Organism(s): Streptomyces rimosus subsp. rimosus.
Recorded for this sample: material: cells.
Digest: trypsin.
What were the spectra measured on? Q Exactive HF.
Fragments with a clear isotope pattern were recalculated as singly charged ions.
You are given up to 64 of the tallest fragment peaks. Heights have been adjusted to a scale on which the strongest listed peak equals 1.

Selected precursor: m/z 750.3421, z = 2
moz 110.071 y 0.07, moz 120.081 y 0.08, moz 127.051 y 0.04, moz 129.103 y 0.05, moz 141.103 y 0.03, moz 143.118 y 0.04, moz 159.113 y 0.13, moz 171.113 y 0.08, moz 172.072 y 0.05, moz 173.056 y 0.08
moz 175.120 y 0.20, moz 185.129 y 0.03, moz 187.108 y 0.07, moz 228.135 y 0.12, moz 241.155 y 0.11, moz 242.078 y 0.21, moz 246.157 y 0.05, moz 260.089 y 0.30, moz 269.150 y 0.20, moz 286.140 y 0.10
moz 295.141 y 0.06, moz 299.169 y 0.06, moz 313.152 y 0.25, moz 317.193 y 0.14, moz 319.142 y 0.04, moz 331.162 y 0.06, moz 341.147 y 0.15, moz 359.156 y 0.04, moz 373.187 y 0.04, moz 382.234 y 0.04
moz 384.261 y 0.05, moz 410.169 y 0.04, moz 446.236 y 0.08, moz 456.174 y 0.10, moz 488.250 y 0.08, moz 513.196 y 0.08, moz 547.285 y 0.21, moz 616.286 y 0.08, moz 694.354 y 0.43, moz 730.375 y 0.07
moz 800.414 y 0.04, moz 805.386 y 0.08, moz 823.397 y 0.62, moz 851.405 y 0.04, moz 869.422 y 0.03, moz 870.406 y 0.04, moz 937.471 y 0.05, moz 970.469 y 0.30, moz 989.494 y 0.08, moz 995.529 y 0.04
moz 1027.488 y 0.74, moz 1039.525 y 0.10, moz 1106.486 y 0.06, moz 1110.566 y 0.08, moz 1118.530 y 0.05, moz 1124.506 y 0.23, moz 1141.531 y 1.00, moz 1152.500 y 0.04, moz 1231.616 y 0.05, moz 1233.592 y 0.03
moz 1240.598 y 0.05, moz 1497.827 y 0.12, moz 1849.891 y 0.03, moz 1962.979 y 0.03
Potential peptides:
1. GDSVNGFEFTEAAR (confident)
Mods: none; Formula: C64H94N18O24; Precursor mass error: +0.5 ppm; Share of listed intensity explained: 68%; Cleavages seen: 12 of 13; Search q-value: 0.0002; Source protein: Phospho-2-dehydro-3-deoxyheptonate aldolase (aroH2, A0ABY3Z8L0); Precursor neutral mass: 1498.670 Da
Peak assignments: 1141.531 y10, 1027.488 y9, 823.397 y7, 694.354 y6, 260.089 b3, 970.469 y8, 1124.506 y10-NH3, 547.285 y5, 242.078 b3-H2O, 175.120 y1, 341.147 b4-H2O, 317.193 y3, 159.113 int. SV-CO, 456.174 b5-NH3, 446.236 y4, 805.386 y7-H2O, 513.196 b6-NH3, 120.081 immonium F, 173.056 b2, 187.108 int. SV, 331.162 a4, 1240.598 y11, 172.072 int. NG, 246.157 y2, 319.142 int. NGF, 359.156 b4